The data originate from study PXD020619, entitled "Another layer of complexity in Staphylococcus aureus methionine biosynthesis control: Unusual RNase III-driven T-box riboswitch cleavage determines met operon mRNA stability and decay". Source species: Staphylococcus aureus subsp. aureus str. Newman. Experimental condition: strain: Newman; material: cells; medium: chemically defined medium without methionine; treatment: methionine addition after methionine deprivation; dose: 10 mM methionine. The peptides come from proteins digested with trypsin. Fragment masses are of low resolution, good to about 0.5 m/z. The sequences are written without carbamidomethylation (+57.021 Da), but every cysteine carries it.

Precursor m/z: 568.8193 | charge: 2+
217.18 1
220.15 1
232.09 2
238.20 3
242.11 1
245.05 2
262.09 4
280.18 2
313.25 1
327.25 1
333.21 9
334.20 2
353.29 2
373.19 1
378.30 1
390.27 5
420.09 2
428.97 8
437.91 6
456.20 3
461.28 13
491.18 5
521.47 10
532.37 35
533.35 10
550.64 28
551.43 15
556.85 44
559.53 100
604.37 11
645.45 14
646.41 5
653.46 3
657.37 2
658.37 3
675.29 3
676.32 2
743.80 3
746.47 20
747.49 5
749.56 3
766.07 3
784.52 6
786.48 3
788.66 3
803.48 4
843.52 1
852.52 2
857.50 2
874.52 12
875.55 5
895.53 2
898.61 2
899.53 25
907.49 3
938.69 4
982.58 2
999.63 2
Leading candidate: TK(+8)DMINIASK(+8), 60%
Marked peaks: 238.20 -> b2, 456.20 -> a4, 559.53 -> p-H2O++, 653.46 -> y6, 784.52 -> y7, 895.53 -> b8, 899.53 -> y8